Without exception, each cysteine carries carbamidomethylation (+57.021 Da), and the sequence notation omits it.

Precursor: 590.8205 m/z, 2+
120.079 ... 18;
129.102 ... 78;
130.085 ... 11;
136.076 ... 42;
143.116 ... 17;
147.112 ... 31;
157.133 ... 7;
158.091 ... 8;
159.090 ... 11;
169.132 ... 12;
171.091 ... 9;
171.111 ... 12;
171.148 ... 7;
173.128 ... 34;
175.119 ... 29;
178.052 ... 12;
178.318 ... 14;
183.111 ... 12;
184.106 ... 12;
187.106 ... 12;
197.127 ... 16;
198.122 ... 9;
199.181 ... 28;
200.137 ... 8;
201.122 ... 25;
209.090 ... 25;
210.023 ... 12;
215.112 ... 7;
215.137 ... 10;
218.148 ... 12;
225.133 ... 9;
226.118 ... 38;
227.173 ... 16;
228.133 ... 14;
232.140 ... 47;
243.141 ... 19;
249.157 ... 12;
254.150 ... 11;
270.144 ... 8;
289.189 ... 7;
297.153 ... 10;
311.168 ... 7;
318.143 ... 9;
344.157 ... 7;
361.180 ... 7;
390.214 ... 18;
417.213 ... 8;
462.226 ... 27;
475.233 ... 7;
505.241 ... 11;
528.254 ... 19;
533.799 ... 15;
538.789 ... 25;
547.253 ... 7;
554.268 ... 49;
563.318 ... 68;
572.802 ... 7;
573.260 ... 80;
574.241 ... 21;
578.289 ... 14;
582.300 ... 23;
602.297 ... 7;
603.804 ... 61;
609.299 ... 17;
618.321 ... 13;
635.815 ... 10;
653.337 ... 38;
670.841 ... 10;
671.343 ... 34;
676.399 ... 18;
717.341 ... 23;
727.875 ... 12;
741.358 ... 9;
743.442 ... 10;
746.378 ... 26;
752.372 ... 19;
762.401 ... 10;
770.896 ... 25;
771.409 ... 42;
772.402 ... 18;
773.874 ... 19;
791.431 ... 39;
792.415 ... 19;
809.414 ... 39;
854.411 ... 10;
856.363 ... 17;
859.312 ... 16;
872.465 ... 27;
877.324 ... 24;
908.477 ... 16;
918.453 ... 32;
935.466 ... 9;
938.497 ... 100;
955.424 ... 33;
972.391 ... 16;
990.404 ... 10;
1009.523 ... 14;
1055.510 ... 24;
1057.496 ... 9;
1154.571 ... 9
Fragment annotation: {"y(8)": 938.50, "y(1)-H2O": 129.10, "y(5)": 563.32, "Imm-Y": 136.08, "y(7)": 791.43, "b(2)-NH3": 226.12, "b(8)-NH3": 918.45, "y(1)": 147.11, "precursor-NH3 2+": 582.30, "b(2)": 243.14, "b(3)": 390.21, "y(6)": 676.40, "b(7)": 772.40, "Imm-F": 120.08, "y(9) 2+": 533.80, "b(5)": 618.32, "y(1)-NH3": 130.09, "b(4)": 505.24, "int PGY": 318.14, "b(8)": 935.47, "b(2)-H2O": 225.13, "int PGYV": 417.21}
Proposed peptides:
#1 NKFDIPGYVK (99%)
Chemical formula: C56H85N13O15
Theoretical neutral mass: 1179.6288 Da
Error: -2.0 ppm
Intensity explained: 31%
Cleavages seen: 8 of 9
Observed mass: 1179.626 Da
Stretches of unproven order: P6-G7

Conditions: Protease: trypsin. Precursors were fragmented using HCD; instrument: LTQ Orbitrap Elite.